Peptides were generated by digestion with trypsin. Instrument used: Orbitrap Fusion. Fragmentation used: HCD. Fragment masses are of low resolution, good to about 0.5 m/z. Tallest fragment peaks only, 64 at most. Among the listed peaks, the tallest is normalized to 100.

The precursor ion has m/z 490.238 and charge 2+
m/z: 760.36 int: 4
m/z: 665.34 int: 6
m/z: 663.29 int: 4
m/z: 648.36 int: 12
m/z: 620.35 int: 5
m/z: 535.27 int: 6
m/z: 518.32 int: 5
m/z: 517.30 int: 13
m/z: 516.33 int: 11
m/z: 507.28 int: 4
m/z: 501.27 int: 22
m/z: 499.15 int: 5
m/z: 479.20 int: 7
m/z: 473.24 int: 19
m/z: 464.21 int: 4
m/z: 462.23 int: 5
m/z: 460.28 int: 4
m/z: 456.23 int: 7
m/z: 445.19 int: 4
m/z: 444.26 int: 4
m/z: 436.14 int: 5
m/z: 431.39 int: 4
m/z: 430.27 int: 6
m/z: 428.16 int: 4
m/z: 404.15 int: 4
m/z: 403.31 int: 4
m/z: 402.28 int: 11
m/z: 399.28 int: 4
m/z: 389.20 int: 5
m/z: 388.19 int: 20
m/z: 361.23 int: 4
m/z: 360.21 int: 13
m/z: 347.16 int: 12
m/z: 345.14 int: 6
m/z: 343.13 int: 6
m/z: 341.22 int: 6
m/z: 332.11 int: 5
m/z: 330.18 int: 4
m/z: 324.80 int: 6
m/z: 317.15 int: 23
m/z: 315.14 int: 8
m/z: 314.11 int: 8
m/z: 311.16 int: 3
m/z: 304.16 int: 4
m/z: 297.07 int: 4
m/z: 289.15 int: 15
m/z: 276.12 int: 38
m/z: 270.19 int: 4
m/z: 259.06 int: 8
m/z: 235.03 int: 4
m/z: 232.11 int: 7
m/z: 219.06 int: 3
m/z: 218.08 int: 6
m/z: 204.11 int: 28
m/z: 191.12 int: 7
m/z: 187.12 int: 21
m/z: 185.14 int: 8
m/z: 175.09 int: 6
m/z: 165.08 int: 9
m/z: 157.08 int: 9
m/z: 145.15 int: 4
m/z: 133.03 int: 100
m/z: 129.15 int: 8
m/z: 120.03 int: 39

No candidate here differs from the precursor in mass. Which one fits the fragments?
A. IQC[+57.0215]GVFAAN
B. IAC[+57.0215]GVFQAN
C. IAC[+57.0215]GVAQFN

The peptide is IAC[+57.0215]GVFQAN (B). Matched b and y fragment ions: 3 for A, 9 for B and 6 for C.

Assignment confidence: firm
Ion assignments: 120.03 is F immonium, 133.03 is y_1, 157.08 is a_2, 185.14 is b_2, 187.12 is y_2-NH3, 204.11 is y_2, 314.11 is y_3-H2O, 317.15 is a_3, 332.11 is y_3, 345.14 is b_3, 402.28 is b_4, 462.23 is y_4-NH3, 473.24 is a_5, 479.20 is y_4, 501.27 is b_5, 620.35 is a_6, 648.36 is b_6